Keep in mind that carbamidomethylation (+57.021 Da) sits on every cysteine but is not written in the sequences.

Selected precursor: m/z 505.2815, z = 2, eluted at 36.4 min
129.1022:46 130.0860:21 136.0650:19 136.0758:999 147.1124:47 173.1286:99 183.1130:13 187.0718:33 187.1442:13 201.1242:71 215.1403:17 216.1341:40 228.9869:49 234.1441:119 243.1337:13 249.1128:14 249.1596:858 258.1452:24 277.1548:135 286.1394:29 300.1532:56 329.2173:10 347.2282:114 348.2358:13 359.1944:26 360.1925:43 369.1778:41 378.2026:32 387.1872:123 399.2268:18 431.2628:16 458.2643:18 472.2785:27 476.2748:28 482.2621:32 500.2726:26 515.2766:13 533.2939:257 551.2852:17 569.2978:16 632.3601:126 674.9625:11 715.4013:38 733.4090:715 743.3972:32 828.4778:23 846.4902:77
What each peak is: y1 147.1124; y2 234.1441; y3 347.2282; y4 476.2748; y5 533.2939; y6 632.3601; y7 733.4090; y8 846.4902; b2 277.1548; b3 378.2026; y1-H2O 129.1022; y1-NH3 130.0860; y2-H2O 216.1341; y3-H2O 329.2173; y4-H2O 458.2643; y5-H2O 515.2766; y5-H2O(2+) 258.1452; y7-H2O 715.4013; y8-H2O 828.4778; b3-H2O 360.1925; a2 249.1596; int TV-CO 173.1286; int TV-H2O 183.1130; int GE 187.0718; int IT-CO 187.1442; int TV 201.1242; int IT 215.1403; int EL 243.1337; int VGE 286.1394; int GEL 300.1532; int TVGE 387.1872; Imm-Y 136.0758
Rank 1: YITVGELSK [0.99]
Modifications: none; Error: -0.7 ppm; Cleavages seen: 8 of 8; Order not fixed by the main ion series: none

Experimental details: Experimental condition: organism: Metallosphaera javensis; material: whole cells; treatment: none (host monoculture). The proteins underwent trypsin digestion. Acquisition: HCD on Orbitrap Exploris 480.